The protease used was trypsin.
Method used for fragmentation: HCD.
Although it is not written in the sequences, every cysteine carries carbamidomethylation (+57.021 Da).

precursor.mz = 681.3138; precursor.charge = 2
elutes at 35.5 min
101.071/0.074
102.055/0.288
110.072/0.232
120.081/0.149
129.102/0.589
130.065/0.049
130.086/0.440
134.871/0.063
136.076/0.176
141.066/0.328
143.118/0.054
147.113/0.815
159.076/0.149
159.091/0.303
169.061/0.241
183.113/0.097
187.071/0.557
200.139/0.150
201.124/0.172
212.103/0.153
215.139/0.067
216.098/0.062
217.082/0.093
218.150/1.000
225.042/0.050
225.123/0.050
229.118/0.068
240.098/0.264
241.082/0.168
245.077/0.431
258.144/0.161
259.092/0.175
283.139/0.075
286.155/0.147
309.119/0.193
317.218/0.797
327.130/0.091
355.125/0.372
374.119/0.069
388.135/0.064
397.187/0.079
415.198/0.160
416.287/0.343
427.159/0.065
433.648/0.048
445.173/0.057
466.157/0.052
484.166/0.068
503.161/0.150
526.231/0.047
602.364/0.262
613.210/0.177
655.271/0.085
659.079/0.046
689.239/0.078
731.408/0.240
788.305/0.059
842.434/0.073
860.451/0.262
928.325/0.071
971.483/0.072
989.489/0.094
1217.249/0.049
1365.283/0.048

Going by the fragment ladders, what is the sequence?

Since the precursor at m/z 681.3138 has charge 2+, its neutral mass is 1360.613 Da.

y ions read from the C-terminal end; the starting point is water plus a proton (19.018):
y1 147.113: +128.095 = K
y2 218.150: +71.037 = A
y3 317.218: +99.068 = V
y4 416.287: +99.069 = V
y5 602.364: +186.077 = W
y6 731.408: +129.044 = E
y7 860.451: +129.043 = E
y8 989.489: +129.038 = E
Gap from the last y ion to MH+: 372.13 = unidentified residues

Putting the steps together: <gap 372.13>EEEWVVAK. This is not a full sequence.

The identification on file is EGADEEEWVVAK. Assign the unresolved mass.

The gap of 372.13 is EGAD, calculated 372.128.
Peptide mass: 1360.615 Da (calculated).

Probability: 99%
Identified fragments:
- 147.113: y1+
- 218.150: y2+
- 317.218: y3+
- 416.287: y4+
- 602.364: y5+
- 731.408: y6+
- 860.451: y7+
- 989.489: y8+
- 187.071: b2+
- 129.102: y1-H2O+
- 130.086: y1-NH3+
- 200.139: y2-H2O+
- 201.124: y2-NH3+
- 842.434: y7-H2O+
- 971.483: y8-H2O+
- 169.061: b2-H2O+
- 240.098: b3-H2O+
- 355.125: b4-H2O+
- 484.166: b5-H2O+
- 613.210: b6-H2O+
- 928.325: b8-H2O+
- 102.055: a1+
- 159.076: a2+
- 217.082: int. DE-CO
- 241.082: int. EE-H2O
- 245.077: int. DE
- 259.092: int. EE
- 286.155: int. WV
- 374.119: int. DEE
- 388.135: int. EEE
- 397.187: int. EWV-H2O
- 415.198: int. EWV
- 427.159: int. EEW-H2O
- 445.173: int. EEW
- 503.161: int. DEEE
- 159.091: W immonium